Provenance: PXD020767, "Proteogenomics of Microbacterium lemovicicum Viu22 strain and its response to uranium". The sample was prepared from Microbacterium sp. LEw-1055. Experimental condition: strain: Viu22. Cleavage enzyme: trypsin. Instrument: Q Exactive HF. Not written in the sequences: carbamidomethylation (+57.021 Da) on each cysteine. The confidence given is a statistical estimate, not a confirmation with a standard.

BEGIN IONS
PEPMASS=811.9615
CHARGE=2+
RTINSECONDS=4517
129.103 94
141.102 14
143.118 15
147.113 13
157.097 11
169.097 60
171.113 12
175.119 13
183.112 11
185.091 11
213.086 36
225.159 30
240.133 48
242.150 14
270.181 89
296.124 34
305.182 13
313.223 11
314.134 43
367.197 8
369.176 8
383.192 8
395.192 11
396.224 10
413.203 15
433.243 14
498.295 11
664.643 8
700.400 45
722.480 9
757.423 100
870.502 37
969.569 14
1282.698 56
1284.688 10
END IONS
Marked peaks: 147.113 (y1 +K), 305.182 (y3 +SA), 433.243 (y4 +Q), 700.400 (y7 +PGL), 757.423 (y8 +G), 870.502 (y9 +L), 969.569 (y10 +V), 1282.698 (y13 +PDT), 157.097 (b2 +VG), 270.181 (b3 +I), 129.103 (a2), 141.102 (internal-AP-CO), 143.118 (internal-GI-CO), 169.097 (internal-AP), 171.113 (internal-GI), 185.091 (internal-PD-CO), 213.086 (internal-PD), 242.150 (internal-LQ), 296.124 (internal-PDT-H2O), 314.134 (internal-PDT), 396.224 (internal-PGLQ), 413.203 (internal-PDTV)
Rank 1: VGIAPDTVLGPGLQSAK [near certain, 99%]
Molecular formula: C72H123N19O23; Precursor mass error: +2.8 ppm; Explained intensity: 80%; Observed mass: 1621.908 Da; Order not shown by the fragments: V1-G2, P5-T7, P11-L13, S15-A16